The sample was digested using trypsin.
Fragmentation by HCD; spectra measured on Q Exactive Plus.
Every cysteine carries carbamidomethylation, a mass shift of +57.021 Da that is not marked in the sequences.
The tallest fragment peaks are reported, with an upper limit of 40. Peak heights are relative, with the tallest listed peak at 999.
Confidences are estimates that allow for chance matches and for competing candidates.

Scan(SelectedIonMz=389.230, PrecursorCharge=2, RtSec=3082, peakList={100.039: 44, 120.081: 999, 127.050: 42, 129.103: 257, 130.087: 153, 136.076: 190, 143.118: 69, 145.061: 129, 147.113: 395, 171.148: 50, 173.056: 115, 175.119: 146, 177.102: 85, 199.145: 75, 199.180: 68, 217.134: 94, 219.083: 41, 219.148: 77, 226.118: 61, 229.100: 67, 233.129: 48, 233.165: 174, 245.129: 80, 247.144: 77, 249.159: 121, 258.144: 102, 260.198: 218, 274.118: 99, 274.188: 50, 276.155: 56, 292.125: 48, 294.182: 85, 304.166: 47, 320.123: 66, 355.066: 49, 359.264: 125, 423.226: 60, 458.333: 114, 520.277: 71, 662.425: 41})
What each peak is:
147.113  y1
294.182  y2
662.425  y6
173.056  b2
129.103  y1-H2O
130.087  y1-NH3
145.061  a2
120.081  imm F
Suggested sequence: DGVVLFK
Chance of being right: 0.70
Competing matches: DFGVVLK (0.15)
Precursor neutral mass: 776.445 Da